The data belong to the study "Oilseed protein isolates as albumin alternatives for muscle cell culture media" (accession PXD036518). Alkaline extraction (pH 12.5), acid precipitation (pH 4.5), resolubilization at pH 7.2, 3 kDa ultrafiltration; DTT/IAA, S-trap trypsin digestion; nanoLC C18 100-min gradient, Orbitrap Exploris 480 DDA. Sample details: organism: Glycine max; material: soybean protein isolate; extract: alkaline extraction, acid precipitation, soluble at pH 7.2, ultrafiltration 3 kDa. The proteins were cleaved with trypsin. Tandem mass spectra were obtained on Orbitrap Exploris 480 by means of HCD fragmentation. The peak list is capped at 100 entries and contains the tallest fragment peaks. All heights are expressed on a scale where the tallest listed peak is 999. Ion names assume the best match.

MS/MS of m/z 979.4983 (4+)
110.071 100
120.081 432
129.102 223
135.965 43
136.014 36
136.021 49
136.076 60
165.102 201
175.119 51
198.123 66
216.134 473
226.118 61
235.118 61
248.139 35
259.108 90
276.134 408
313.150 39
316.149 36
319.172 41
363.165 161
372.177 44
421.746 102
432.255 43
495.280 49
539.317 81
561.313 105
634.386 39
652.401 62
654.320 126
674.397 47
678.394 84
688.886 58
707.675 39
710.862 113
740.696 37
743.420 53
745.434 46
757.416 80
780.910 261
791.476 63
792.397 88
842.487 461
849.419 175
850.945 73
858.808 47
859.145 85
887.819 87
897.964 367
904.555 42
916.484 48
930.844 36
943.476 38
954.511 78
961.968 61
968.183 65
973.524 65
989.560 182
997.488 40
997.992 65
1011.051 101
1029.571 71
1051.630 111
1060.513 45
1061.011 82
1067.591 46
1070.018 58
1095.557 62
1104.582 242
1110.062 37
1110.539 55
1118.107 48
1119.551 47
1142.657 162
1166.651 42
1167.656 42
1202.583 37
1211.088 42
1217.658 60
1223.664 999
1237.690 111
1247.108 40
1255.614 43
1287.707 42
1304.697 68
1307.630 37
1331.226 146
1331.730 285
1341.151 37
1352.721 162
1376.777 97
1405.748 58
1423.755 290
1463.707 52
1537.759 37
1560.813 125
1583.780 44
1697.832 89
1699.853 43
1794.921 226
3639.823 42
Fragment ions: 110.071 = immonium H, 120.081 = immonium F, 136.076 = immonium Y, 175.119 = y1, 316.149 = internal SLD, 421.746 = y7++, 495.280 = y8++, 561.313 = y4, 654.320 = b12++, 674.397 = y5, 710.862 = b13++, 745.434 = y6, 780.910 = y14-NH3++, 792.397 = b14++, 842.487 = y7, 849.419 = b15++, 961.968 = b17++, 989.560 = y8, 997.488 = b18++, 997.992 = b18++ isotope, 1060.513 = b20-H2O++, 1061.011 = b20-NH3++, 1095.557 = b10, 1104.582 = y9, 1110.539 = b21-NH3++, 1211.088 = b23-H2O++, 1217.658 = y10, 1247.108 = b24-NH3++, 1255.614 = b24++, 1304.697 = y11, 1307.630 = b12, 1341.151 = b26-NH3++, 1405.748 = y12, 1463.707 = b28++, 1560.813 = y14-NH3, 1583.780 = b14, 1697.832 = b15
Sequences that fit:
1. LRHNIGQ[Deamidated]TSSPDIYNPQAGSVTTATSLDFPALSWLR - 55%
2. LRHN[Deamidated]IGQTSSPDIYNPQAGSVTTATSLDFPALSWLR - 35%
Same sequence; the site is what is uncertain.
Source protein: Glycinin G1 (GY1, P04776)
Measured neutral mass: 3913.964 Da